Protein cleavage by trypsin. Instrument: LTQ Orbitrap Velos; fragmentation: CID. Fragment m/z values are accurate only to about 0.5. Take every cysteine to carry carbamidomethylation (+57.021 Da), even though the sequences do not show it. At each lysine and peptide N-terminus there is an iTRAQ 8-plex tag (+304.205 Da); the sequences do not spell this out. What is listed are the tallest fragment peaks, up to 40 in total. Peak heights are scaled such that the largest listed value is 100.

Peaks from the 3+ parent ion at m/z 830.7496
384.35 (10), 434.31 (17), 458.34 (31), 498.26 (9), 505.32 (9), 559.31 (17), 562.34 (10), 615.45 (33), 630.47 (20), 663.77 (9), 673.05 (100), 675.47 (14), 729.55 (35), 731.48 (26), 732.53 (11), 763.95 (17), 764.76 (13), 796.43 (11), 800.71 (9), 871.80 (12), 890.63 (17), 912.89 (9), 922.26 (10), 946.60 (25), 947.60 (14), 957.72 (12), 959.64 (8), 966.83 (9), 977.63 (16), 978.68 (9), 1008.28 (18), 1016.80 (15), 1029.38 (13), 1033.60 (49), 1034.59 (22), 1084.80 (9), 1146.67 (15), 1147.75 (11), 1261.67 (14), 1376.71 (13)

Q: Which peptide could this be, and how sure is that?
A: EAGLSQSHDDLSNTTATPSVR
Confidence: firm, 99%
Competing matches: none in contention

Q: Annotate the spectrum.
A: b(10)^2 (673.05), y(10) (1033.60), b(11)^2 (729.55), b(9)^2 (615.45), y(4) (458.34), y(7) (731.48), y(9) (946.60), y(10) iso1 (1034.59), y(6) (630.47), b(17)-H2O^2 (1008.28), b(1) (434.31), b(6) (890.63), y(5) (559.31), b(12)-H2O^2 (763.95), b(7) (977.63), y(11) (1146.67), y(12) (1261.67), y(9) iso1 (947.60), b(4) (675.47), y(20)^2 (1029.38), y(13) (1376.71), b(16)-H2O^2 (957.72), y(7) iso1 (732.53), y(11) iso1 (1147.75), b(3) (562.34), b(16)^2 (966.83), b(7) iso1 (978.68), b(2) (505.32), b(7)-H2O (959.64)

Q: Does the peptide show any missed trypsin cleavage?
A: None present.

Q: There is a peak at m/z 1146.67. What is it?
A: That peak, m/z 1146.67, is y(11): the last 11 residues (LSNTTATPSVR), charge 1+.

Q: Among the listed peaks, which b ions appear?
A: b1, b2, b3, b4, b6, b7, b9, b10, b11 and b16.

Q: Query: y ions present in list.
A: y4, y5, y6, y7, y9, y10, y11, y12, y13 and y20.